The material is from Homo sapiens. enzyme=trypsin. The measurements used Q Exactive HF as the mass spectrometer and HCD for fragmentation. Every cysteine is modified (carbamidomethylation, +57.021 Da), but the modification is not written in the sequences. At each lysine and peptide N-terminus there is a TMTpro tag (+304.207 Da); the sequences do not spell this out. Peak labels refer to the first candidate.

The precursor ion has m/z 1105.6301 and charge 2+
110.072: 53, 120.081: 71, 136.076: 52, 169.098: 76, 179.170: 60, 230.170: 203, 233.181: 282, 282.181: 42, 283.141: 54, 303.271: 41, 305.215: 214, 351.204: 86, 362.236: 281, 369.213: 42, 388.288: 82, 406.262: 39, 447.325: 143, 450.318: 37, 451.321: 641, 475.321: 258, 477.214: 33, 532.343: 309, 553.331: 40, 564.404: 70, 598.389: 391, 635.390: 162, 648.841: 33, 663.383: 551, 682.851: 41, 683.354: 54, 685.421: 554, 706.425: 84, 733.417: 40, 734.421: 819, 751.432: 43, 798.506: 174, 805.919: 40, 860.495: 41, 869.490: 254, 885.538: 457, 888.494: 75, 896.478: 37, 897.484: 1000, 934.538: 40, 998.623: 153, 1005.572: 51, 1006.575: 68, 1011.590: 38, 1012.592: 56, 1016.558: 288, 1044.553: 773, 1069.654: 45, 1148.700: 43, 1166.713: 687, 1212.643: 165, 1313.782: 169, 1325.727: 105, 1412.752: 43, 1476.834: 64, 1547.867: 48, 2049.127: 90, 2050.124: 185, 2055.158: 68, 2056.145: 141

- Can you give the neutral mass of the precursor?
  2209.246 Da = 2 × (m/z − 1.00728).

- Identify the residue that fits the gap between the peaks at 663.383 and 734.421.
  The two peaks differ by 71.038; this matches alanine (A), residue mass 71.037.

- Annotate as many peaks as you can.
  451.321 -> y1 +K; 598.389 -> y2 +F; 685.421 -> y3 +S; 798.506 -> y4 +L; 885.538 -> y5 +S; 998.623 -> y6 +I; 1069.654 -> y7 +A; 1166.713 -> y8 +P; 1313.782 -> y9 +F; 1476.834 -> y10 +Y; 362.236 -> b1 +G; 475.321 -> b2 +L; 532.343 -> b3 +G; 663.383 -> b4 +M; 734.421 -> b5 +A; 897.484 -> b6 +Y; 1044.553 -> b7 +F; 1212.643 -> b9 +PA; 1325.727 -> b10 +I; 1412.752 -> b11 +S; 1148.700 -> y8-H2O; 447.325 -> a2; 635.390 -> a4; 706.425 -> a5; 869.490 -> a6; 1016.558 -> a7; 169.098 -> PA internal; 282.181 -> PAI internal; 369.213 -> PAIS internal; 120.081 -> immonium F; 136.076 -> immonium Y; 305.215 -> tag ion

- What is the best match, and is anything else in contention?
  GLGMAYFPAISLSFK
Confidence: 99%